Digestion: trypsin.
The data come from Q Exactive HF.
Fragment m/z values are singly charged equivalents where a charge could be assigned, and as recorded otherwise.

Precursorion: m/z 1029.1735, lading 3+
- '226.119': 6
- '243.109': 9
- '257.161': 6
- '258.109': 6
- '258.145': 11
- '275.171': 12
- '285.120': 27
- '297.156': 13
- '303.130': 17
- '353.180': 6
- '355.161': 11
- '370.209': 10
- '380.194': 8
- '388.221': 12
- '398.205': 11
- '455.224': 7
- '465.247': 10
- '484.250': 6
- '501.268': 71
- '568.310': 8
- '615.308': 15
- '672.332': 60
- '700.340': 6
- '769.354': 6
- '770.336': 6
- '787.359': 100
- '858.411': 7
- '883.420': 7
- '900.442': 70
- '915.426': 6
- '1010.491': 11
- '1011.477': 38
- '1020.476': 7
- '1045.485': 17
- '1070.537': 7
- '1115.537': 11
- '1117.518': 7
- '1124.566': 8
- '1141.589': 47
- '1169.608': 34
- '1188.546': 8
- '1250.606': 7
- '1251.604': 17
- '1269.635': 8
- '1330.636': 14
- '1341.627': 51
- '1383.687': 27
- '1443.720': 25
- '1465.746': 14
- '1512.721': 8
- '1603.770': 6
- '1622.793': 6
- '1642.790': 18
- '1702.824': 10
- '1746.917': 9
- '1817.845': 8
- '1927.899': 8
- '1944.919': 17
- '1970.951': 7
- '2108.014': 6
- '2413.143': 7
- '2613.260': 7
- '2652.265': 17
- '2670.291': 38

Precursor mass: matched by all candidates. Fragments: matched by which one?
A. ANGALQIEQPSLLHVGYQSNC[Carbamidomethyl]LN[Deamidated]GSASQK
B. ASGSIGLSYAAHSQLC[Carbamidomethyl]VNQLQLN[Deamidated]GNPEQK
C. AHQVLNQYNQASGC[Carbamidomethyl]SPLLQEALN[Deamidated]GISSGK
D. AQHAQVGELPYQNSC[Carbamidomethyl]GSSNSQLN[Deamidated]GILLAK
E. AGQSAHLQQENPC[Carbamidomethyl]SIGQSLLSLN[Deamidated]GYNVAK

B, peptide ASGSIGLSYAAHSQLC[Carbamidomethyl]VNQLQLN[Deamidated]GNPEQK. Count the b and y ions that match: 2 for A, 24 for B, 0 for C, 1 for D and 0 for E.

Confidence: confident, 99%
Peak labels:
| m/z | ion |
|---|---|
| 787.359 | y7 |
| 501.268 | y4 |
| 900.442 | y8 |
| 672.332 | y6 |
| 1341.627 | b26^2 |
| 1141.589 | y10 |
| 2670.291 | y24 |
| 1011.477 | y9-NH3 |
| 285.120 | b4-H2O |
| 1383.687 | y12 |
| 1443.720 | b15 |
| 1642.790 | y14 |
| 1944.919 | b19 |
| 2652.265 | y24-H2O |
| 303.130 | b4 |
| 615.308 | y5 |
| 1465.746 | y13-NH3 |
| 1330.636 | b14 |
| 275.171 | y2 |
| 1115.537 | b12 |
| 398.205 | b5-H2O |
| 1010.491 | y9-H2O |
| 258.145 | y2-NH3 |
| 355.161 | int(PEQ) |
| 370.209 | int(QLQ) |
| 1702.824 | b17 |
| 243.109 | int(NQ) |
| 1269.635 | y11 |
| 1927.899 | b19-NH3 |
| 568.310 | b7-H2O |
| 1124.566 | y10-NH3 |
| 1250.606 | y22^2 |
| 455.224 | b6-H2O |
| 883.420 | y8-NH3 |
| 2413.143 | y21 |
| 1970.951 | y17 |
| 2613.260 | y23 |
| 770.336 | y7-NH3 |
| 2108.014 | y18 |
| 1603.770 | b16 |
| 258.109 | int(EQ) |
| 484.250 | int(NQLQ) |
| 769.354 | y7-H2O |
| 257.161 | y2-H2O |